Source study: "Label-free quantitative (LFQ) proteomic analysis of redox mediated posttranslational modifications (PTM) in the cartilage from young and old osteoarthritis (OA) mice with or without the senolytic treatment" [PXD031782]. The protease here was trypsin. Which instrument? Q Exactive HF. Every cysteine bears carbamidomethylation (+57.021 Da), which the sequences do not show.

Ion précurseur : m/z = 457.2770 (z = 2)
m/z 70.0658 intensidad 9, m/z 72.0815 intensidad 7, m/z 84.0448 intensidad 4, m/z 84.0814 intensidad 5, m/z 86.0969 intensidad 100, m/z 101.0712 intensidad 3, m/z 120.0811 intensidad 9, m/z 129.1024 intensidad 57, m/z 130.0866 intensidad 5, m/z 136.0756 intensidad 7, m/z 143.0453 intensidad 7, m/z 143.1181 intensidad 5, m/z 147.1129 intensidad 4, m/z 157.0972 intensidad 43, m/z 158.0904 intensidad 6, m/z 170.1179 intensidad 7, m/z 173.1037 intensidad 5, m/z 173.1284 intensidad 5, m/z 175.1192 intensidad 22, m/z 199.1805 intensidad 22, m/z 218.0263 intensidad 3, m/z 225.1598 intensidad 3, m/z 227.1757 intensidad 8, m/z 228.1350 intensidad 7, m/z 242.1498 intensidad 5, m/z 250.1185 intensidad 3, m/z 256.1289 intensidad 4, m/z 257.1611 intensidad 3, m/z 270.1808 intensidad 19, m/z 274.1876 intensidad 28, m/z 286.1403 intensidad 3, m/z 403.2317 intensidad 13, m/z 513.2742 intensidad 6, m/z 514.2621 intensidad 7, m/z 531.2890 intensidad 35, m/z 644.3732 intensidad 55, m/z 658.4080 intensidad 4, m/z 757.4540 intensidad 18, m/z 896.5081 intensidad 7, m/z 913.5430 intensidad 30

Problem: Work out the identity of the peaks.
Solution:
175.1192 → y1 +R
274.1876 → y2 +V
403.2317 → y3 +E
531.2890 → y4 +Q
644.3732 → y5 +L
757.4540 → y6 +L
157.0972 → b1 +[+43.0058]-L
270.1808 → b2 +L
158.0904 → y1-NH3
257.1611 → y2-NH3
513.2742 → y4-H2O
514.2621 → y4-NH3
129.1024 → a1
913.5430 → p
199.1805 → LL-CO internal
227.1757 → LL internal
242.1498 → LQ internal
72.0815 → immonium V
84.0448 → immonium E-H2O
86.0969 → immonium L/I
101.0712 → immonium Q

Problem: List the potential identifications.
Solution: [+43.0058]-LLLQEVR, highly likely

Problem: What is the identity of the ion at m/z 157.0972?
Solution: The peak at m/z 157.0972 is b1: the first residue (L), charge 1+.

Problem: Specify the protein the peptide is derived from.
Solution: Pregnancy zone protein (Pzp, Q61838), residues 1316 to 1322.

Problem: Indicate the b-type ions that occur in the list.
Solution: b1 and b2.